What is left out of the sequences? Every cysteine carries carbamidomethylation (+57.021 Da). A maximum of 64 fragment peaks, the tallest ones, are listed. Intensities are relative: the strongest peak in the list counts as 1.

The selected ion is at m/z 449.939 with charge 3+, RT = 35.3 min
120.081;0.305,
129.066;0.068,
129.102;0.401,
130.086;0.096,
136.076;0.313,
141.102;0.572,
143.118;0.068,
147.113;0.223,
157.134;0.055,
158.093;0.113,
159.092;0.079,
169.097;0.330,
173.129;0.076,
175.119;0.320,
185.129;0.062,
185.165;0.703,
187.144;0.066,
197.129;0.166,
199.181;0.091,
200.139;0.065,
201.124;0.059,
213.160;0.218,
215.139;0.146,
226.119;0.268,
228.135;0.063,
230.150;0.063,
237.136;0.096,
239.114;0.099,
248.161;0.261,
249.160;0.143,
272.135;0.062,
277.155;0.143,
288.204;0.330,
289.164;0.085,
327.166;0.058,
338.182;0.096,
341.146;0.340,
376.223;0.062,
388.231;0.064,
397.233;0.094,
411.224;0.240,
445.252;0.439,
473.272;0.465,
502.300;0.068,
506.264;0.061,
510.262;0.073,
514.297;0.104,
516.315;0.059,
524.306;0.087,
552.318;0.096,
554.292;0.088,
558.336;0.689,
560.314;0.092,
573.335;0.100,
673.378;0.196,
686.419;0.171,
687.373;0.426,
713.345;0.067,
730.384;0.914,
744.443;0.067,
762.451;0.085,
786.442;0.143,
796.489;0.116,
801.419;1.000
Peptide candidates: {"ITVHTPLIPQTK": "99%"}
Mods: none
Elemental formula: C62H106N16O17
Cleavages seen: 7 of 11
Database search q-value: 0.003
Neutral mass: 1346.795 Da
Assigned peaks:
ion	m/z
y1	147.113
y2	248.161
y3	376.223
y4	473.272
y7	796.489
b2	215.139
b5	552.318
b7	762.451
y1-H2O	129.102
y1-NH3	130.086
y2-H2O	230.150
y4-H2O 2+	228.135
y10-H2O 2+	558.336
b2-H2O	197.129
b7-H2O	744.443
a2	187.144
int(PQT)	327.166
int(TVH)	338.182

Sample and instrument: Coral skeleton with tissue was lysed in 5% SDS by brushing and tip sonication, then reduced (DTT), alkylated (CAA) and trypsin-digested on micro S-traps; label-free bottom-up LC-MS/MS on an Orbitrap Fusion Lumos. Recorded for this sample: organism: Meandrina meandrites; material: coral nubbin (tissue with skeleton). Protein cleavage by trypsin. Data were collected on Orbitrap Fusion Lumos.